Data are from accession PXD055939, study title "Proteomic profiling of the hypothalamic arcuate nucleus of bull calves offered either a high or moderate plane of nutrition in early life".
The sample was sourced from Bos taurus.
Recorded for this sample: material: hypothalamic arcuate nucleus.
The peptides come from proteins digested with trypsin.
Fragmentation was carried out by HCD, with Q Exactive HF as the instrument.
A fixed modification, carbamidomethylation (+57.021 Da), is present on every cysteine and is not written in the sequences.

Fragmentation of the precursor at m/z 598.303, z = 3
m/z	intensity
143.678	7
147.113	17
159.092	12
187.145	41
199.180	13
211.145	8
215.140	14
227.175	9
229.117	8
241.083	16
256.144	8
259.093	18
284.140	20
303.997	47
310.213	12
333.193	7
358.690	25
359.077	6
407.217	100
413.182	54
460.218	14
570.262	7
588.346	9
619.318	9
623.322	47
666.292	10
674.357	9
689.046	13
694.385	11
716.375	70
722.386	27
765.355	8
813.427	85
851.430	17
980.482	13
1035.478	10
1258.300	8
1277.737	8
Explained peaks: 147.113 (y1+), 333.193 (y2+), 619.318 (y5+), 716.375 (y6+), 358.690 (y6++), 813.427 (y7+), 407.217 (y7++), 284.140 (b2+), 413.182 (b3+), 623.322 (b5+), 722.386 (b6+), 851.430 (b7+), 980.482 (b8+), 256.144 (a2+), 211.145 (int PL), 229.117 (int VE), 241.083 (int EE-H2O), 259.093 (int EE), 310.213 (int PLV), 159.092 (immonium W)
Leading candidate: PWEPLVEEPPASQWK
Reliability: 99%
Modifications: none | Molecular formula: C85H121N19O24 | Share of listed intensity explained: 70% | Bonds covered: 10 of 14 | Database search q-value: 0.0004 | Source protein: NADH dehydrogenase [ubiquinone] 1 alpha subcomplex subunit 5 (NDUFA5, P23935) | Position in protein: 99-113 | Neutral mass: 1791.887 Da | Order taken from the database: P1-W2, P4-L5, A11-Q13